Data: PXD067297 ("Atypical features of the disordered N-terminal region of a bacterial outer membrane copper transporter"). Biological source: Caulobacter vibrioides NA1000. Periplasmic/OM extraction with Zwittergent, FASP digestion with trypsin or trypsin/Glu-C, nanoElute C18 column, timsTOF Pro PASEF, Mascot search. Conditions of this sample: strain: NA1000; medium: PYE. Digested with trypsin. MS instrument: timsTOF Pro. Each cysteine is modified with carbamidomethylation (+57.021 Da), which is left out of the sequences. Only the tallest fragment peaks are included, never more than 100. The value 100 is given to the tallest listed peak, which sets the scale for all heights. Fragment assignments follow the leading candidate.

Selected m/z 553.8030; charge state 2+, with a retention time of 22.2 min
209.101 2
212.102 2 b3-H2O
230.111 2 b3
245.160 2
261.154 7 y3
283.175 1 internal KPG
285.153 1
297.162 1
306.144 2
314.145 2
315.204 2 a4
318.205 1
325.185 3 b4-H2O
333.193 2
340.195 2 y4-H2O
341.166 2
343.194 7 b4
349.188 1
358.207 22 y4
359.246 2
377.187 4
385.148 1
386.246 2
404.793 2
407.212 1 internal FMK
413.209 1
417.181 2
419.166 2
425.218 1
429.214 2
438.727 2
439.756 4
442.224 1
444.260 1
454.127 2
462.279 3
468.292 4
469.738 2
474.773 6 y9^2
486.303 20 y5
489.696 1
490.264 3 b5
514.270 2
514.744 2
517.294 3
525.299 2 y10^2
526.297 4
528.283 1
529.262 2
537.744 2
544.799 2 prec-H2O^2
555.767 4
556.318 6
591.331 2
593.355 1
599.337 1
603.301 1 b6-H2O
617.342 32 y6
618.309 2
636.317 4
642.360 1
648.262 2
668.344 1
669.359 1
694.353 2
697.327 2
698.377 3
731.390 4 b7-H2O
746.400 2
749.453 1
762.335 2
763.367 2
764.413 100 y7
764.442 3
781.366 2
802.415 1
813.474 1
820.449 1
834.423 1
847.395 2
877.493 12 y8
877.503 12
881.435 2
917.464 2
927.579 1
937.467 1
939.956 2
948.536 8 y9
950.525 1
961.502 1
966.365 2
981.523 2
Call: GTAIFMKPGGK (0.99)
Chemical formula: C50H83N13O13S
Calculated mass: 1105.5954 Da
Mass error: -3.6 ppm
Explained intensity: 62%
Backbone bonds with an ion: 8 of 10
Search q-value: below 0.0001
Protein match: Phosphohydrolase, MutT/nudix family (CCNA_01408, A0A0H3C7V2)
Taxon: Caulobacter vibrioides
Measured neutral mass: 1105.591 Da